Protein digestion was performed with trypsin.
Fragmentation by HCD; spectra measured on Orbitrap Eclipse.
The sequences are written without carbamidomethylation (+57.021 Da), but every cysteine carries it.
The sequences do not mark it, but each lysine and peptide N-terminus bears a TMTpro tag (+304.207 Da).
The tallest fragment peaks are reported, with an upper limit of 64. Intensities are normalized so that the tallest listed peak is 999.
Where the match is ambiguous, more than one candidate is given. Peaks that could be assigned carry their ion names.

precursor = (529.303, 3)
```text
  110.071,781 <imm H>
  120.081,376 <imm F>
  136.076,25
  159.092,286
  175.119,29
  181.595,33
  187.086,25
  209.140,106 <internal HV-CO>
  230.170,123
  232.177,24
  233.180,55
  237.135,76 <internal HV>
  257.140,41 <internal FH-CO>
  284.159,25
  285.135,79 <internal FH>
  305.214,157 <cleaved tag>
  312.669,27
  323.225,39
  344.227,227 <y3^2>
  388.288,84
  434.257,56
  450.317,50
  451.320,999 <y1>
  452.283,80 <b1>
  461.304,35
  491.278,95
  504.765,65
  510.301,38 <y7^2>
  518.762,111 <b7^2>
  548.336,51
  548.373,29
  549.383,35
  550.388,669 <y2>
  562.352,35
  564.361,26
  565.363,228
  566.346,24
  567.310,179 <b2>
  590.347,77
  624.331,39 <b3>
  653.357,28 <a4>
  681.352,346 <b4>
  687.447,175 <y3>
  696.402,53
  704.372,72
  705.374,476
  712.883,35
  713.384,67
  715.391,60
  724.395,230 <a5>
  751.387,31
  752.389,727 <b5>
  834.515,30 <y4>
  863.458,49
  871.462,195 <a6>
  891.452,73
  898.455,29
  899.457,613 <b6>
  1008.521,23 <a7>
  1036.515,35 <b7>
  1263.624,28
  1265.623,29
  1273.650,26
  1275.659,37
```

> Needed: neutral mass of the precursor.
1584.887 Da, where the mass equals 3 times (m/z − 1.00728).

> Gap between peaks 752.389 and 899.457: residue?
A difference of 147.068 is observed; it matches phenylalanine (F), residue mass 147.068.

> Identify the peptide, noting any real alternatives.
FDGGAFHVK, confident

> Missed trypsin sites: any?
Missed sites: 0.

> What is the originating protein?
Hydroxyproline dehydrogenase (Prodh2, Q8VCZ9), residues 24 to 32.

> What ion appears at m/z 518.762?
You are looking at b7^2 at m/z 518.762, which corresponds to the first 7 residues (FDGGAFH), charge 2+.

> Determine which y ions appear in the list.
y1, y2, y3, y4 and y7.